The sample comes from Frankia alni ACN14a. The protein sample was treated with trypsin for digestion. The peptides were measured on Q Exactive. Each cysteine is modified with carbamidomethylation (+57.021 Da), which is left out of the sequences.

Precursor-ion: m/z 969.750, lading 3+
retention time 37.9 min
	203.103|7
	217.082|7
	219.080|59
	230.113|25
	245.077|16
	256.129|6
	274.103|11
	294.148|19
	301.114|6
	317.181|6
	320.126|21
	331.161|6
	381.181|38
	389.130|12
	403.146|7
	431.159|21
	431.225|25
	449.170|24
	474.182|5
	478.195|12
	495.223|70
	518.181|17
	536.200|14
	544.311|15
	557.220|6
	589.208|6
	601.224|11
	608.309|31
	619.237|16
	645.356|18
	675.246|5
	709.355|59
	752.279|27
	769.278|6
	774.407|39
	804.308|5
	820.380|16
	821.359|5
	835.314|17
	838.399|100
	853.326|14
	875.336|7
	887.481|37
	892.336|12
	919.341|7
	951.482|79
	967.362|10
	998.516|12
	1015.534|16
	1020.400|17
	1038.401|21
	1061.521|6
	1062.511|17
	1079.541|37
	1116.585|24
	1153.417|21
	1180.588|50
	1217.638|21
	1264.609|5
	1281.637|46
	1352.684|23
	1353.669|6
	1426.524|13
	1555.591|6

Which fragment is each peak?
y2: 294.15
y3: 381.18
y4: 495.22
y5: 608.31
y6: 709.36
y7: 838.40
y8: 951.48
y9: 1079.54
y10: 1180.59
y11: 1281.64
y12: 1352.68
b2: 219.08
b3: 320.13
b4: 449.17
b5: 536.20
b7: 752.28
b8: 853.33
b10: 967.36
b11: 1038.40
b15: 1426.52
y3-CH4SO: 317.18
y4-CH4SO: 431.23
y4-NH3: 478.20
y5-CH4SO: 544.31
y6-CH4SO: 645.36
y7-H2O: 820.38
y8-CH4SO: 887.48
y9-H2O: 1061.52
y9-NH3: 1062.51
y10-CH4SO: 1116.59
y11-CH4SO: 1217.64
y11-NH3: 1264.61
b3-CH4SO: 256.13
b4-H2O: 431.16
b6-H2O: 619.24
b8-H2O: 835.31
b9-H2O: 892.34
b11-H2O: 1020.40
int. TT: 203.10
int. ES: 217.08
int. TQ: 230.11
int. DE: 245.08
int. DTG: 274.10
int. GGAD: 301.11
int. TTQ: 331.16
int. DTGD: 389.13
int. TGDE: 403.15

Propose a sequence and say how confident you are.
M[Oxidation]ATESTDTGGADTGDEATTQIETLNSM[Oxidation]K
Assignment confidence: 0.99
Runners-up: -